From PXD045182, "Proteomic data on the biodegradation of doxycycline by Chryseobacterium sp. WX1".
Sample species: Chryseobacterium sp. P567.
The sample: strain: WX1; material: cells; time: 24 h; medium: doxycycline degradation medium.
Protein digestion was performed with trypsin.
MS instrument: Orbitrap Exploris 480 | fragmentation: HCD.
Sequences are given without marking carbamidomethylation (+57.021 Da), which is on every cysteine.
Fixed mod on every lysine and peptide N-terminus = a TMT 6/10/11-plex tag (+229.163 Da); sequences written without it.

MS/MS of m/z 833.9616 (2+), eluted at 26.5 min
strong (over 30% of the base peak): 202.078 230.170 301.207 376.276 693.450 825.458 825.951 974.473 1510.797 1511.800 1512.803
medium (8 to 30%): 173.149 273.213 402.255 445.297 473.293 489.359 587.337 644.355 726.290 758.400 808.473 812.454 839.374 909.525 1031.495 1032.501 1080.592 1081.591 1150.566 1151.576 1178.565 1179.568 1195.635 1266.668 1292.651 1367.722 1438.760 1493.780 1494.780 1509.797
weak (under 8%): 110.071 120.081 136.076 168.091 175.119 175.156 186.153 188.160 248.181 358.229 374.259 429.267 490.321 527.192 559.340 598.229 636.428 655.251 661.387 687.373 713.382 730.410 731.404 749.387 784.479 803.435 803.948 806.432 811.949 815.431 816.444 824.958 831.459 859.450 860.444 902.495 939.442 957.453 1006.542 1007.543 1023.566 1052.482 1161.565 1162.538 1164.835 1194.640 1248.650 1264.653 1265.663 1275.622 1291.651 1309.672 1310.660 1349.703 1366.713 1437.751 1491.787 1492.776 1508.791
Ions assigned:
* 120.081 = imm. F
* 230.170 = intact tag
* 273.213 = a1+
* 301.207 = b1+
* 374.259 = a2+
* 376.276 = y1+
* 402.255 = b2+
* 445.297 = a3+
* 473.293 = b3+
* 489.359 = y2+
* 559.340 = a4+
* 587.337 = b4+
* 636.428 = y3+
* 644.355 = b5+
* 693.450 = y4+
* 730.410 = a6+
* 758.400 = b6+
* 808.473 = y5+
* 824.958 = p-H2O++
* 825.458 = p-NH3++
* 859.450 = b7+
* 909.525 = y6+
* 957.453 = b8-NH3+
* 974.473 = b8+
* 1006.542 = y7-NH3+
* 1007.543 = y7-NH3+ M+1
* 1023.566 = y7+
* 1031.495 = b9+
* 1032.501 = b9+ M+1
* 1080.592 = y8+
* 1150.566 = a10+
* 1151.576 = a10+ M+1
* 1178.565 = b10+
* 1194.640 = y9+
* 1195.635 = y9+ M+1
* 1248.650 = y10-NH3+
* 1265.663 = y10+
* 1291.651 = b11+
* 1349.703 = y11-NH3+
* 1366.713 = y11+
Top hit: ATANGNTDGFIK
Estimated confidence: 99%
Calculated mass: 1665.9092 Da
Intensity explained: 55%
Bonds covered: 11 of 11
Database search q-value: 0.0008
Order not shown by the fragments: none